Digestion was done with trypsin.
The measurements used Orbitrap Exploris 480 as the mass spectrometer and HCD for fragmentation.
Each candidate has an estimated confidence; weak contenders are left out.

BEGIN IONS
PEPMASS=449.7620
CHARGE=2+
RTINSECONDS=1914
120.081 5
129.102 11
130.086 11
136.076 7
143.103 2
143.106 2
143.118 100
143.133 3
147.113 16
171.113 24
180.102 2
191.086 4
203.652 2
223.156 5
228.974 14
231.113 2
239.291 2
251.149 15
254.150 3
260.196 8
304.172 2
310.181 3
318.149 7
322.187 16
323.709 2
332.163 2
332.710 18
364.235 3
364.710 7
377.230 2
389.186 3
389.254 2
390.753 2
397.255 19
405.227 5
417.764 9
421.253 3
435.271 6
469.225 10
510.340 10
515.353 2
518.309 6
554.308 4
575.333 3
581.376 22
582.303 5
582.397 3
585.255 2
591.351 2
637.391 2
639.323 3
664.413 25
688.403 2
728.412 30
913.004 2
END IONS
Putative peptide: GLM[Oxidation]AIHIK
Assignment confidence: fair
Other contenders: GIM[Oxidation]ALHIK, speculative
Fragment assignments, taking the likeliest candidate:
129.102 y1-H2O+
130.086 y1-NH3+
143.118 a2+
147.113 y1+
171.113 b2+
223.156 internal-IH-CO
251.149 internal-IH
254.150 b3-CH4SO+
260.196 y2+
318.149 b3+
322.187 internal-AIH
332.163 internal-LM[Oxidation]A
332.710 y6-CH4SO++
364.235 internal-IHI
364.710 y6++
389.186 b4+
389.254 y7-CH4SO++
397.255 y3+
417.764 precursor-CH4SO++
421.253 y7++
435.271 internal-AIHI
469.225 internal-M[Oxidation]AIH
510.340 y4+
575.333 b6-CH4SO+
581.376 y5+
639.323 b6+
664.413 y6-CH4SO+
728.412 y6+